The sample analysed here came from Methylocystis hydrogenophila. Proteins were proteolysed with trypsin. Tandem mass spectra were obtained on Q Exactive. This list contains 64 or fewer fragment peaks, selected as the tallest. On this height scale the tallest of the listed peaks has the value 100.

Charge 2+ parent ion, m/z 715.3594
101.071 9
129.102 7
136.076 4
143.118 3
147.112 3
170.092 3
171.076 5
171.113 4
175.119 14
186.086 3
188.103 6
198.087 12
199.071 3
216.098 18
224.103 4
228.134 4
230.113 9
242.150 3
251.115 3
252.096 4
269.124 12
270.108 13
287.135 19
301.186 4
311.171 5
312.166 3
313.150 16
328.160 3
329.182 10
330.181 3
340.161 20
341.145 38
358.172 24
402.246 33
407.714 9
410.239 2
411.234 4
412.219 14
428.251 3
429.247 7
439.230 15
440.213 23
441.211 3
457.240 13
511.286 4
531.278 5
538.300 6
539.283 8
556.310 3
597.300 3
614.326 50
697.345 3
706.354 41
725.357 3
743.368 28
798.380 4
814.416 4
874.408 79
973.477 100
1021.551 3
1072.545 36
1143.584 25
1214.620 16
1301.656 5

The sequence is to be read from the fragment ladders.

From precursor m/z 715.3594 and charge 2+, the neutral mass comes to 1428.704 Da.

y ions in order from the C-terminus, measured from water plus a proton (19.018):
y1 175.119: +156.101 = R
y 402.246: +227.127 = a mass that would fit A + R, or L/I + N, or Q + V
y 614.326: +212.080 = a mass that would fit D + P
y 743.368: +129.042 = E
y 874.408: +131.040 = M
y 973.477: +99.069 = V
y 1072.545: +99.068 = V
y 1143.584: +71.039 = A
y 1214.620: +71.036 = A
y 1301.656: +87.036 = S
The last y ion falls 128.06 short of MH+, which corresponds to Q

From the N-terminus, the b series, with one proton (1.007) as its origin:
b2 216.098: +215.091 = a mass that would fit N + T, or Q + S
b3 287.135: +71.037 = A
b4 358.172: +71.037 = A
b5 457.240: +99.068 = V
b6 556.310: +99.070 = V

That gives QSAAVVME[212.080 Da][227.127 Da]R; these steps do not settle the rest.

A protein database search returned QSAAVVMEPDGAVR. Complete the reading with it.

212.080 = PD (calculated 212.080)
227.127 = GAV (calculated 227.127)
The whole peptide comes to 1428.703 Da, against 1428.704 measured.

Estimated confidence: 99%
Assignments: 973.477 -> y(9), 874.408 -> y(8), 614.326 -> y(6), 706.354 -> p-H2O^2+, 341.145 -> b(4)-NH3, 1072.545 -> y(10), 402.246 -> y(4), 743.368 -> y(7), 1143.584 -> y(11), 358.172 -> b(4), 440.213 -> b(5)-NH3, 340.161 -> b(4)-H2O, 287.135 -> b(3), 216.098 -> b(2), 1214.620 -> y(12), 439.230 -> b(5)-H2O, 175.119 -> y(1), 457.240 -> b(5), 270.108 -> b(3)-NH3, 269.124 -> b(3)-H2O, 198.087 -> b(2)-H2O, 329.182 -> internal-SAAV, 101.071 -> a(1), 230.113 -> internal-SAA, 539.283 -> b(6)-NH3, 429.247 -> a(5), 188.103 -> a(2), 538.300 -> b(6)-H2O, 1301.656 -> y(13), 228.134 -> internal-GAV, 798.380 -> b(8)-H2O, 171.113 -> internal-AV, 199.071 -> b(2)-NH3, 242.150 -> internal-AAV, 556.310 -> b(6), 597.300 -> y(6)-NH3, 143.118 -> internal-AV-CO, 725.357 -> y(7)-H2O